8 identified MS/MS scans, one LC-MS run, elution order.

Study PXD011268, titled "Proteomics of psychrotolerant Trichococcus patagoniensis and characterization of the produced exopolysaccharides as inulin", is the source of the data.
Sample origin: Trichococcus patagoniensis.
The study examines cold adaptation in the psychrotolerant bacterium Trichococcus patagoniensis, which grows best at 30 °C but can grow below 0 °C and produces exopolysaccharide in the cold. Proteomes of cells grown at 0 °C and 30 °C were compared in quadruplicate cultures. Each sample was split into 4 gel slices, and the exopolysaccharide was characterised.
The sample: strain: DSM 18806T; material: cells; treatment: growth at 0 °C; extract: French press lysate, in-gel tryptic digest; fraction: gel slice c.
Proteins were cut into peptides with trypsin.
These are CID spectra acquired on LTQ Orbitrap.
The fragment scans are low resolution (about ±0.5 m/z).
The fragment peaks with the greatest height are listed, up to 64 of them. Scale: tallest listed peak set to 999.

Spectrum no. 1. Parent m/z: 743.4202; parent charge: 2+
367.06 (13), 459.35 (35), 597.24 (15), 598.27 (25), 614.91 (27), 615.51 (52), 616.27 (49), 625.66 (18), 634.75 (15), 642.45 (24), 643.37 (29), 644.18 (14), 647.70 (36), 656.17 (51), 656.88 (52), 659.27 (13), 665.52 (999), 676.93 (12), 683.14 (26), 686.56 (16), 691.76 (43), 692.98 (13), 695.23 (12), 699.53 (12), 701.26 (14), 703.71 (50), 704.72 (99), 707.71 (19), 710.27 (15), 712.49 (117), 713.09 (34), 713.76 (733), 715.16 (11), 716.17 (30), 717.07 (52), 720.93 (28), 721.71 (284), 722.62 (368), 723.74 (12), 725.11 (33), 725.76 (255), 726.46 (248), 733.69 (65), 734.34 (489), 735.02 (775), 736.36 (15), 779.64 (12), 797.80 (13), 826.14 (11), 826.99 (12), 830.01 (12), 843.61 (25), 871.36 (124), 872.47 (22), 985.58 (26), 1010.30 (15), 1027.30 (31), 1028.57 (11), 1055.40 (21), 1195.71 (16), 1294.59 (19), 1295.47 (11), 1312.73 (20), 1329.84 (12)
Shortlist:
  GTVATGRVERGQVR - 85%
  none of these - 15%
Peak annotations: 734.34: prec-H2O^2, 726.46: y6-H2O, 871.36: b9, 643.37: b7, 614.91: y11^2, 843.61: y7, 872.47: b9 M+1, 644.18: b7 M+1

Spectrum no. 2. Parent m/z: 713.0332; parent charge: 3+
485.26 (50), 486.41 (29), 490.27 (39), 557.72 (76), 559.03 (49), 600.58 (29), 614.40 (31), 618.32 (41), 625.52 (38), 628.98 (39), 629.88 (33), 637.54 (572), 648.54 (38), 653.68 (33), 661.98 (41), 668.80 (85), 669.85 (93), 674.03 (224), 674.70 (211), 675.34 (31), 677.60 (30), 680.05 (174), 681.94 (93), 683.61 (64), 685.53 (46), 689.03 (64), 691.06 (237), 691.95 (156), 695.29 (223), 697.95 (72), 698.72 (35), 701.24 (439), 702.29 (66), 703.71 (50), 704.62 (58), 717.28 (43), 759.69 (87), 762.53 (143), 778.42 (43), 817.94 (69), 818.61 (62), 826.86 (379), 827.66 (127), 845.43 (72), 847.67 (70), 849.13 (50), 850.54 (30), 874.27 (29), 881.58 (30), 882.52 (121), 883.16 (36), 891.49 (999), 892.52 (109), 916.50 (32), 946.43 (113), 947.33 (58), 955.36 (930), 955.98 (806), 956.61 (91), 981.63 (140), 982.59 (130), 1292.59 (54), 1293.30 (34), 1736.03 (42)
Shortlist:
  VQKEESNTSTSTKVQSIDR - 99%
Peak annotations: 891.49: y16^2, 955.36: y17^2, 637.54: y17^3, 701.24: b6, 826.86: y15^2, 680.05: y18^3, 762.53: y14^2, 882.52: y16-H2O^2, 946.43: y8, 845.43: y7, 817.94: y15-H2O^2, 702.29: b6 M+1, 947.33: y8 M+1, 1292.59: b12, 485.26: b4, 717.28: y6, 661.98: y12^2, 618.32: y5, 490.27: y4, 916.50: b8, 614.40: b5

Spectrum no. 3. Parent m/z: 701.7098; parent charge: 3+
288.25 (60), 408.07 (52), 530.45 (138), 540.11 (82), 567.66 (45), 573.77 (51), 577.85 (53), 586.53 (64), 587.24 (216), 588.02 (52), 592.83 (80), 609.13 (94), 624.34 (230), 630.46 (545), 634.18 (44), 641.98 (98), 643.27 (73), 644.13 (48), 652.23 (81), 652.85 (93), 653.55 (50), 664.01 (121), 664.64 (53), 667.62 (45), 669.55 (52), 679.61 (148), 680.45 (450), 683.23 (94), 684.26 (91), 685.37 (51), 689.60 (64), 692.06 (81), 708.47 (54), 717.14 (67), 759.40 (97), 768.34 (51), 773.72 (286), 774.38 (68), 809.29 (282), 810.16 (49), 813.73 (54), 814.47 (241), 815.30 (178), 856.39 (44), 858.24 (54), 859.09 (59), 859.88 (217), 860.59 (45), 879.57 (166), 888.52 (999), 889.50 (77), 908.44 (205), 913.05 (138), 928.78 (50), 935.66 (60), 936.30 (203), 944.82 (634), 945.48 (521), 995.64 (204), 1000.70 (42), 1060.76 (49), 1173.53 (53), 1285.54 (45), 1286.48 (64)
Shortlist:
  ITIGTALEPEKEEKM(ox)EIR - 99%
Peak annotations: 888.52: y15^2, 944.82: y16^2, 630.46: y16^3, 773.72: y12^2, 809.29: y13^2, 859.88: y14^2, 908.44: b16^2, 995.64: y17^2, 879.57: y15-H2O^2, 641.98: b12^2, 652.85: y10^2, 540.11: y13^3 or y8^2, 592.83: y15^3, 288.25: y2

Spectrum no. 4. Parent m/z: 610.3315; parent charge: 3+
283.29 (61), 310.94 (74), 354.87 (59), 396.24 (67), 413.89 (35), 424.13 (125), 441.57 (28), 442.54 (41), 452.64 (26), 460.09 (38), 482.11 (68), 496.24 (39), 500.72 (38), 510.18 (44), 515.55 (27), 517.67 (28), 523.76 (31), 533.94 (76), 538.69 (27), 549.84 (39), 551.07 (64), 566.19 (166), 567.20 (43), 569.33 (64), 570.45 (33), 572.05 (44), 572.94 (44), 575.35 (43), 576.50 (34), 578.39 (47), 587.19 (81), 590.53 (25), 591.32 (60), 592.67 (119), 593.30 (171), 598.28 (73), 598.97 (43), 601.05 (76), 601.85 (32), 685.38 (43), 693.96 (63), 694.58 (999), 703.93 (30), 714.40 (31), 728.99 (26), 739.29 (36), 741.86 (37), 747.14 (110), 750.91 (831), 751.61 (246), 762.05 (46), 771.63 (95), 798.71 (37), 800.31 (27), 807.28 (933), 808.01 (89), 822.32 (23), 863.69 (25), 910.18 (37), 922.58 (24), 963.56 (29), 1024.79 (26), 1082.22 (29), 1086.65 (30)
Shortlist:
  GGTILYSARYPEFAKR - 99%
Peak annotations: 694.58: y11^2, 807.28: y13^2, 750.91: y12^2, 424.13: b5-H2O, 747.14: y6, 587.19: b6-H2O, 569.33: y9^2

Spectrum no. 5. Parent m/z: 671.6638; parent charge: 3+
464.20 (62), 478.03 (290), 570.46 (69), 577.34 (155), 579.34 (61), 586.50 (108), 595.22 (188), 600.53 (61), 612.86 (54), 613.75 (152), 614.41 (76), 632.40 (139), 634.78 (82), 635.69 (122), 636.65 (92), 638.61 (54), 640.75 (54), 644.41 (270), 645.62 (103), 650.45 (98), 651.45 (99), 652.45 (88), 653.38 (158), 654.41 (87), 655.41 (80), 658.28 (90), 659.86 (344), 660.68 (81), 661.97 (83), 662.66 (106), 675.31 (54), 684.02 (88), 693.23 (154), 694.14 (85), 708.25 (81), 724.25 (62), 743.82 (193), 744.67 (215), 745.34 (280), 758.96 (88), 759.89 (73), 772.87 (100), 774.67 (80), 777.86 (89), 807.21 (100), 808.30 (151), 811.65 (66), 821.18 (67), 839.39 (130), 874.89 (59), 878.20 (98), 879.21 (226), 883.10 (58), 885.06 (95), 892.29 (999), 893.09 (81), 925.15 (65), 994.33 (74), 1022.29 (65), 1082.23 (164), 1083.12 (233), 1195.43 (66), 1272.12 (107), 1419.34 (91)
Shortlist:
  QTPAEALKDGYDFVPM(ox)SK - 99%
Peak annotations: 892.29: y16^2, 478.03: y4 or b9^2, 743.82: y13^2, 577.34: y5, 693.23: b7-H2O, 839.39: y7 or b8, 694.14: b7-H2O M+1, 708.25: y12^2, 724.25: y6

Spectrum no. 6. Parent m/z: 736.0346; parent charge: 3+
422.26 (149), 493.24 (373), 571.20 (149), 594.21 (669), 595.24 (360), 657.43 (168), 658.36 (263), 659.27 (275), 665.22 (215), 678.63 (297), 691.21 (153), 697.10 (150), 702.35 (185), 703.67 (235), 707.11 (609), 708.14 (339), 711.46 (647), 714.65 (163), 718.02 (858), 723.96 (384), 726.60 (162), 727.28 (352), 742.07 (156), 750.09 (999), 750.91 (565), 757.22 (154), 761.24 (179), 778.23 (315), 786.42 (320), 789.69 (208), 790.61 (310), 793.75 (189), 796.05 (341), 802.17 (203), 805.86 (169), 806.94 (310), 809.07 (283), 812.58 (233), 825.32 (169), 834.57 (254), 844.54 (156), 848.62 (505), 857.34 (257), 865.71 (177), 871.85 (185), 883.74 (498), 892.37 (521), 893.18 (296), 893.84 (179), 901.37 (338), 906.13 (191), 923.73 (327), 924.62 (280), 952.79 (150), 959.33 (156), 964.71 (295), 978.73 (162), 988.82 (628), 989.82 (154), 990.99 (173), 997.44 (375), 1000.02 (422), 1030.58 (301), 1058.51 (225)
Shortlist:
  VLQSMDQVVENANALTAQM(ox)K - 99%
Peak annotations: 750.09: b14^2, 594.21: y5, 707.11: y6, 892.37: y8, 997.44: y18^2, 493.24: y4, 708.14: y6 M+1, 901.37: b8, 778.23: y7, 806.94: b15^2, 1030.58: b19^2, 893.18: y8 M+1, 857.34: b16^2, 802.17: b7, 422.26: y3

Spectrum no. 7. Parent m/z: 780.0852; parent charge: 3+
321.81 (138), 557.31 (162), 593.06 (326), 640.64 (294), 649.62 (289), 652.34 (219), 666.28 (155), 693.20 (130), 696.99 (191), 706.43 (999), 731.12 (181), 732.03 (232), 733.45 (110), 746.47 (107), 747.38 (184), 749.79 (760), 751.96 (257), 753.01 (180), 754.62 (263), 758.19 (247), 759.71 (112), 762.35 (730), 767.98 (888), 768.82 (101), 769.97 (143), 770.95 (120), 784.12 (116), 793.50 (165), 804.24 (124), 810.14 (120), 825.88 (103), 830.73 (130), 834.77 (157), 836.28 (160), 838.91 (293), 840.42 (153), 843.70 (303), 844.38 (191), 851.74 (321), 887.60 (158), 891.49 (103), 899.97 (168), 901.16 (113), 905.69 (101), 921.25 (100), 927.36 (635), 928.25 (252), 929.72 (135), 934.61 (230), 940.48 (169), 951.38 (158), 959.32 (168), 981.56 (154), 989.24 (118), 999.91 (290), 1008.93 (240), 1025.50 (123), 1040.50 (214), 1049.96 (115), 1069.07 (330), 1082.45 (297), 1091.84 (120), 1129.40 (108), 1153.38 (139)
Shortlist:
  ATKQTKIDIDALLSSTNTDFR - 99%
Peak annotations: 706.43: b13^2, 749.79: b14^2, 927.36: y8, 593.06: b11^2, 843.70: b16^2, 928.25: y8 M+1, 652.34: y5, 1040.50: y9, 793.50: b15^2, 981.56: b9-H2O, 840.42: y7

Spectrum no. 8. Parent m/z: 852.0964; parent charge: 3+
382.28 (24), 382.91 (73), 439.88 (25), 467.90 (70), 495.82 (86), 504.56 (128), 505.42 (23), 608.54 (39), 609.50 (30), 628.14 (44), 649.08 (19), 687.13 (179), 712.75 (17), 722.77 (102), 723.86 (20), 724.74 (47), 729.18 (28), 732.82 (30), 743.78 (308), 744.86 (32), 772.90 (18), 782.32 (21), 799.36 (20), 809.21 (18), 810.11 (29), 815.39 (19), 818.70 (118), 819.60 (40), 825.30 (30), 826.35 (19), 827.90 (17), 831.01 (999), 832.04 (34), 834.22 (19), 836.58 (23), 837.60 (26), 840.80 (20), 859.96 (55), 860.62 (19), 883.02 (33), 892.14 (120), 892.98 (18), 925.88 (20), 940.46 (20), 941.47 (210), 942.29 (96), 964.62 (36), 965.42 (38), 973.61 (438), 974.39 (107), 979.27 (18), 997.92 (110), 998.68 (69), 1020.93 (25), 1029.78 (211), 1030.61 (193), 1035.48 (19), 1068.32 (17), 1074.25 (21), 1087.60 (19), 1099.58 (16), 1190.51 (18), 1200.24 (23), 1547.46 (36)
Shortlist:
  (pyro)-QVDGIIYM(ox)GNKITDELRAEFSR - 90%
Peak annotations: 973.61: y16^2 or b17^2, 743.78: y19^3, 1029.78: y17^2, 687.13: y17^3, 504.56: y8^2, 892.14: y15^2, 818.70: y14^2, 883.02: y15-H2O^2, 732.82: y12^2, 439.88: y7^2, 782.32: y20^3